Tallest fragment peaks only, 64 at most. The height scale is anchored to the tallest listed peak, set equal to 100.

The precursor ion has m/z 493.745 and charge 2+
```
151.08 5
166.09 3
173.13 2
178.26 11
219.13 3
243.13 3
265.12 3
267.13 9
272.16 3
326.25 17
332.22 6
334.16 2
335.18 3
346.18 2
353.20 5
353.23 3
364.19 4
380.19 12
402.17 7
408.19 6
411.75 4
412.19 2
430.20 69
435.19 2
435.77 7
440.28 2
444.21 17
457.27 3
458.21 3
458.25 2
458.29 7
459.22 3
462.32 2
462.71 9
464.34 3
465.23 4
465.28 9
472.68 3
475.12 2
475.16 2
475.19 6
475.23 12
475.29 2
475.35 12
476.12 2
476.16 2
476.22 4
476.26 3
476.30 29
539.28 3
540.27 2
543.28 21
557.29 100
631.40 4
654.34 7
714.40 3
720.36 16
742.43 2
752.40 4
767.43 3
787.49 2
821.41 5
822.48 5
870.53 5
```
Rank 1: SENLLYTF, probability 0.98
Mods: none
Chemical formula: C46H67N9O15
Matched intensity: 49%
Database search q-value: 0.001
Taxon: Homo sapiens
Neutral mass: 985.475 Da
Residues the ladder does not order: S1-L4
Peaks accounted for:
mz,ion
166.09,y1
265.12,internal-YT
267.13,y2
412.19,y3-18
430.20,y3
444.21,b4
539.28,b5-18
540.27,b5-17
543.28,y4
557.29,b5
720.36,b6
752.40,y6-18
821.41,b7

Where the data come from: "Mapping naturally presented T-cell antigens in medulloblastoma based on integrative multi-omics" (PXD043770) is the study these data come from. The sample is from Homo sapiens. Recorded for this sample: material: brain tumor tissue; clinical group: medulloblastoma; extract: HLA class I immunoprecipitation (W6/32). Enzyme: none (no digestion step). Tandem mass spectra were obtained on Orbitrap Fusion Lumos by means of CID fragmentation.